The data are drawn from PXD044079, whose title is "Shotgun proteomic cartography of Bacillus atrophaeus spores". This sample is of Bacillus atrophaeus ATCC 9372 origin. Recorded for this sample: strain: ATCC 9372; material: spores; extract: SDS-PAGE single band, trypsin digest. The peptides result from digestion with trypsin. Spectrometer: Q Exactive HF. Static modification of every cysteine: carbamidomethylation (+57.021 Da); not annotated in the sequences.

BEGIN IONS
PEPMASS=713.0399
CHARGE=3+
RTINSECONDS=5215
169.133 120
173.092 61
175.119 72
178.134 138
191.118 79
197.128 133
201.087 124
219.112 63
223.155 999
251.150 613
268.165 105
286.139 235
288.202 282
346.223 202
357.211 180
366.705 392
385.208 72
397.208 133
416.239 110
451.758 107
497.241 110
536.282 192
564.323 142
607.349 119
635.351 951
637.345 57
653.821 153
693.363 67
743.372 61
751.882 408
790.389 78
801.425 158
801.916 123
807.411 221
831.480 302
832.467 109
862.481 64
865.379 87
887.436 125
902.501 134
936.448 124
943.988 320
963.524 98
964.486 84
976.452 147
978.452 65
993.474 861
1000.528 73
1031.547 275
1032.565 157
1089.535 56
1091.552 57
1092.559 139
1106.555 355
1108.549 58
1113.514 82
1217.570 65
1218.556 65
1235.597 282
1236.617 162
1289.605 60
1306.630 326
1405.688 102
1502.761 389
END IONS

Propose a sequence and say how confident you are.
HILGDVPVAELGENEFNRK
Conf.: 99%
Not ruled out: none found

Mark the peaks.
int(VP-CO) = 169.133; int(AE-CO) = 173.092; int(VP) = 197.128; int(AE) = 201.087; a2 = 223.155; b2 = 251.150; int(PVA) = 268.165; int(LGD) = 286.139; b3-H2O = 346.223; b7++ = 366.705; int(LGDV) = 385.208; int(PVAE) = 397.208; b8++ = 416.239; b9++ = 451.758; y8++ = 497.241; b5 = 536.282; y4 = 564.323; b6 = 635.351; y11++ = 653.821; y5 = 693.363; y13-NH3++ = 743.372; y13++ = 751.882; y6-NH3 = 790.389; y14++ = 801.425; y6 = 807.411; b8 = 831.480; y16++ = 887.436; b9 = 902.501; y7 = 936.448; y17++ = 943.988; y8-NH3 = 976.452; y8 = 993.474; y18++ = 1000.528; b10 = 1031.547; y9-NH3 = 1089.535; y9 = 1106.555; y10-NH3 = 1218.556; y10 = 1235.597; y11-NH3 = 1289.605; y11 = 1306.630; y12 = 1405.688; y13 = 1502.761